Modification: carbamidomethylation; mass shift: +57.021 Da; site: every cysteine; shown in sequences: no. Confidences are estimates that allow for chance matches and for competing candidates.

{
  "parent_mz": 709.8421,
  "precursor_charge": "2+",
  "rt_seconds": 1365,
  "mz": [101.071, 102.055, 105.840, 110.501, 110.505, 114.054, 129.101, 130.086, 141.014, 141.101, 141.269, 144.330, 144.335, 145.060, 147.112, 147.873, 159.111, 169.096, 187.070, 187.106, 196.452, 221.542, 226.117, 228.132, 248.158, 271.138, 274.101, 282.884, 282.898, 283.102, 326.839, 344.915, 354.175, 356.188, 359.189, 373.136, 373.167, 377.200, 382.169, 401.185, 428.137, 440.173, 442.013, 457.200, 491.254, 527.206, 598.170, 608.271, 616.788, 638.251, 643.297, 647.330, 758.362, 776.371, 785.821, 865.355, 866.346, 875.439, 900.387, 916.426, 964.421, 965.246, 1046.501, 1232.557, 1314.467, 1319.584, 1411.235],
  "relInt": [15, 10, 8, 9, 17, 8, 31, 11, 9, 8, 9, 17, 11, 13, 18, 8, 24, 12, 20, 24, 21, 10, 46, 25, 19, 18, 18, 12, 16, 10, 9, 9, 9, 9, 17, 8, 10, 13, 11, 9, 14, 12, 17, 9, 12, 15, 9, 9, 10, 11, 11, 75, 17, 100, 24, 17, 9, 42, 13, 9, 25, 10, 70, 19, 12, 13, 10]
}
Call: VSGEGNVEGGGVETK, probability 0.99
Modifications: none
Explained intensity: 58%
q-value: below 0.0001
From protein: Ribosome production factor 1 (RPF1, A0A671YNW9)
Observed mass: 1417.670 Da
Fragment matches: 102.055 [Imm-E]; 129.101 [y(1)-H2O]; 130.086 [y(1)-NH3]; 145.060 [int SG]; 147.112 [y(1)]; 159.111 [a(2)]; 169.096 [b(2)-H2O]; 187.070 [int GE]; 187.106 [b(2)]; 226.117 [b(3)-H2O]; 248.158 [y(2)]; 271.138 [int GNV]; 274.101 [int SGE]; 359.189 [y(3)-H2O]; 373.167 [b(4)]; 377.200 [y(3)]; 527.206 [b(6)-NH3]; 608.271 [y(13)-NH3(2+)]; 616.788 [y(13)(2+)]; 643.297 [b(7)]; 647.330 [y(7)]; 758.362 [y(8)-H2O]; 776.371 [y(8)]; 875.439 [y(9)]; 1046.501 [y(11)]; 1232.557 [y(13)]; 1319.584 [y(14)]

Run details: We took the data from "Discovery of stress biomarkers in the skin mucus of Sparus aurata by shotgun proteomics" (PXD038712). Sample source (organism): Sparus aurata. Conditions of this sample: material: skin mucus; treatment: repeated net-handling. Digestion of the proteins employed trypsin. The mass spectrometer was Q Exactive.